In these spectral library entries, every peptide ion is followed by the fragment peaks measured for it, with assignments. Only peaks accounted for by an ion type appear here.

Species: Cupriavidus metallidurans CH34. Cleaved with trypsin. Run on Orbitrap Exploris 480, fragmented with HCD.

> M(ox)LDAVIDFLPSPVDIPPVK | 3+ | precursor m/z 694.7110
157.097 Th, 15 int PS-CO
185.092 Th, 14 int PS
197.129 Th, 11 b2-CH4SO
201.124 Th, 17 int LD-CO
229.119 Th, 8 int LD
233.132 Th, 10 a2
261.127 Th, 8 b2
286.140 Th, 7 int DAV
294.181 Th, 7 int PPV
312.154 Th, 12 b3-CH4SO
343.237 Th, 8 y3
376.153 Th, 7 b3
422.276 Th, 10 y4-H2O
432.765 Th, 26 y8²⁺
440.287 Th, 100 y4
447.186 Th, 17 b4
482.262 Th, 9 b5-CH4SO
496.240 Th, 8 int PSPVD
518.266 Th, 7 a5
546.259 Th, 23 b5
553.371 Th, 11 y5
609.324 Th, 15 int PSPVDI
668.393 Th, 11 y6
767.457 Th, 7 y7
774.370 Th, 25 b7
864.516 Th, 23 y8
951.546 Th, 10 y9
1048.603 Th, 39 y10
Confidence: 99%

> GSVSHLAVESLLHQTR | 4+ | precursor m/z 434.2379
158.093 Th, 7 y1-NH3
175.119 Th, 100 y1
183.112 Th, 4 int SL-H2O
185.128 Th, 4 int LA
201.123 Th, 4 int SL
223.155 Th, 14 int HL-CO
225.098 Th, 13 int SH
251.150 Th, 12 int HL
271.145 Th, 11 y4²⁺
320.172 Th, 19 int SHL-H2O
327.687 Th, 5 y5²⁺
338.182 Th, 9 int SHL
404.225 Th, 10 y3
468.599 Th, 4 y12³⁺
483.259 Th, 3 y8-H2O²⁺
497.606 Th, 5 y13³⁺
541.283 Th, 21 y4
577.323 Th, 6 y10²⁺
654.368 Th, 11 y5
854.489 Th, 7 y7
983.522 Th, 7 y8
Confidence: 99%

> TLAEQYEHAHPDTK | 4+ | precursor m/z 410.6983
157.134 Th, 6 int LA-CO
173.092 Th, 33 y3-H2O²⁺
185.129 Th, 5 int LA
187.144 Th, 100 a2
201.087 Th, 13 int AE
213.086 Th, 7 int PD
215.138 Th, 11 b2
230.150 Th, 8 y2-H2O
230.625 Th, 5 y4²⁺
235.120 Th, 3 int HP
248.160 Th, 42 y2
314.135 Th, 4 int PDT
350.148 Th, 3 int HPD
363.188 Th, 5 y3
403.208 Th, 6 y7²⁺
442.228 Th, 5 y4-H2O
460.239 Th, 25 y4
549.254 Th, 5 y9²⁺
597.306 Th, 6 y5
604.774 Th, 8 y10-NH3²⁺
668.334 Th, 6 y6
805.396 Th, 4 y7
1097.494 Th, 3 y9
Confidence: 99%